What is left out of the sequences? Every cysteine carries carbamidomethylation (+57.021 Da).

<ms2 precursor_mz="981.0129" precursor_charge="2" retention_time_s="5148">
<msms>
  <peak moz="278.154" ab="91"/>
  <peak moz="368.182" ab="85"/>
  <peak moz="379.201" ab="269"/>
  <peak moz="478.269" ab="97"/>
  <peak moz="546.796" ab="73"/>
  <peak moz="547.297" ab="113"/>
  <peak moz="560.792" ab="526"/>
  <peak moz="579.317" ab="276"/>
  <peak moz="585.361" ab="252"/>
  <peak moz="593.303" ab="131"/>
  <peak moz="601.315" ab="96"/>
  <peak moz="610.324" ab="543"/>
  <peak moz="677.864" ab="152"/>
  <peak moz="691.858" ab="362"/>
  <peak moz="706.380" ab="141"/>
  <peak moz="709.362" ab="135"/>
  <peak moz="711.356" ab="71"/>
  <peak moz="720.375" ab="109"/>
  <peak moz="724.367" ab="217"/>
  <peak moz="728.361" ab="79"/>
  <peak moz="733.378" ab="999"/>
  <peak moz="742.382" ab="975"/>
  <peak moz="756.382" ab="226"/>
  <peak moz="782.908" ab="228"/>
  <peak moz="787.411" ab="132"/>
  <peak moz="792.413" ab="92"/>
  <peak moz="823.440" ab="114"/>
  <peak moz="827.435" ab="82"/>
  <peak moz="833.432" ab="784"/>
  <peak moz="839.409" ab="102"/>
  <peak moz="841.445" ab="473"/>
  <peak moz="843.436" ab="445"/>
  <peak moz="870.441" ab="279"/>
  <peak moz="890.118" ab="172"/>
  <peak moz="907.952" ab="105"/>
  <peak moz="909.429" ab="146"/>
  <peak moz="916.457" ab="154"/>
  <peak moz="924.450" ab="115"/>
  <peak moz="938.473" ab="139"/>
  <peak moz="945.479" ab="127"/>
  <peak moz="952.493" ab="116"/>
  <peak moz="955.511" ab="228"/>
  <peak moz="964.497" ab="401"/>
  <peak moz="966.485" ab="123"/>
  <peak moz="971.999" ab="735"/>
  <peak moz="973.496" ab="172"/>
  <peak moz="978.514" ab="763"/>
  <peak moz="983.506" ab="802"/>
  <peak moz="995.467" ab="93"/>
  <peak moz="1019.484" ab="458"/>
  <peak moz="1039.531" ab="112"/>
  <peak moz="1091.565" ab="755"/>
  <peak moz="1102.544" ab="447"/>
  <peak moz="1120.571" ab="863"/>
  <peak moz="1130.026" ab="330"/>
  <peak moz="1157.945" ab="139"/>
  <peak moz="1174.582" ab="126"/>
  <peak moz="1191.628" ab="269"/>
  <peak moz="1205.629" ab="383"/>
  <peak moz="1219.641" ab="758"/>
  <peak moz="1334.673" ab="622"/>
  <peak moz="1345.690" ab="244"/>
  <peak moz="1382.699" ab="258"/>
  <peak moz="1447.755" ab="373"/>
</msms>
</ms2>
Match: KEQQLENLHVYTVTMK, probability 99%
Theoretical neutral mass: 1960.0088 Da; Precursor error: +1.2 ppm; Matched intensity: 69%; Species: Toxoplasma gondii
Peaks accounted for:
  278.154 y2
  379.201 y3
  478.269 y4
  560.792 b9^2
  579.317 y5
  601.315 b10-H2O^2
  610.324 b10^2
  691.858 b11^2
  724.367 y6-H2O
  733.378 b12-H2O^2
  742.382 y6
  756.382 b6
  782.908 b13-H2O^2
  823.440 y7-H2O
  833.432 b14-H2O^2
  841.445 y7
  843.436 y14-H2O^2
  870.441 b7
  907.952 b15^2
  966.485 b8-NH3
  971.999 precursor-H2O^2
  978.514 y8
  983.506 b8
  1102.544 b9-H2O
  1120.571 b9
  1205.629 y10
  1219.641 b10
  1334.673 y11
  1382.699 b11
  1447.755 y12

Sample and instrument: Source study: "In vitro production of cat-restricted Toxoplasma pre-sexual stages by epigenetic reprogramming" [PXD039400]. The study's record names Homo sapiens and Toxoplasma gondii RH. The sample: strain: RH AP2XII-1 mAID / AP2XI-2 mAID; material: infected human foreskin fibroblast cells; genotype: AP2XII-1 and AP2XI-2 conditional double knockdown (auxin-inducible degron); treatment: indole-3-acetic acid (AP2 depletion); time: 48 h; medium: DMEM with 10% fetal bovine serum. Proteins were cut into peptides with trypsin. The instrument was Q Exactive HF.